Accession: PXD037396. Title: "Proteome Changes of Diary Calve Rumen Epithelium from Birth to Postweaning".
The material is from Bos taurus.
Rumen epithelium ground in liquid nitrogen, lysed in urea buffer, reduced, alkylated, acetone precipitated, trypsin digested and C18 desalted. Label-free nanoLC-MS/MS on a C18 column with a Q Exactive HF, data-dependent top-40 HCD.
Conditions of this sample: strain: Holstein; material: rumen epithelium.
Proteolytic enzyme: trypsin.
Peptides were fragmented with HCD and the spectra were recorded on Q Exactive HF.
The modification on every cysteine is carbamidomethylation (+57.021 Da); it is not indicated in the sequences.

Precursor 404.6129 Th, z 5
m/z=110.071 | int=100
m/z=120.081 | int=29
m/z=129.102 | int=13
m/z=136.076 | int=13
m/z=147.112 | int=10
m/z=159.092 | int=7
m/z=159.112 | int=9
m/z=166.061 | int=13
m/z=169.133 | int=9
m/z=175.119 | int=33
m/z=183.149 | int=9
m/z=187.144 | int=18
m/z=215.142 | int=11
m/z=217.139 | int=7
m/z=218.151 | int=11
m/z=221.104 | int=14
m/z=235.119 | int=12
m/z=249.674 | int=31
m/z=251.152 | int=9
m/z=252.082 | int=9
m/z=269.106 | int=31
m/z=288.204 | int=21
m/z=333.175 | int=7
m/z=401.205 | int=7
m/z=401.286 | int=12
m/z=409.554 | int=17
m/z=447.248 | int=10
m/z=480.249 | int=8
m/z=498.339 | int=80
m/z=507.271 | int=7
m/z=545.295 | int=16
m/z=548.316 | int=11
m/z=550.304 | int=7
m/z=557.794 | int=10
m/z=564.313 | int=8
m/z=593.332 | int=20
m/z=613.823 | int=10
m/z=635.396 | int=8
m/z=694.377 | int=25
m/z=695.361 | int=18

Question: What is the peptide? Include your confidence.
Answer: {"MHPQSVLHSGYFHPLLR": "near certain"}

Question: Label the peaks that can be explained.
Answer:
175.119	y1
288.204	y2
401.286	y3
498.339	y4
249.674	y4^2+
635.396	y5
545.295	y9^2+
613.823	y10^2+
409.554	y10^3+
447.248	y11^3+
269.106	b2
401.205	parent-17^5+
235.119	int. HP
251.152	int. LH
110.071	imm. H
120.081	imm. F
136.076	imm. Y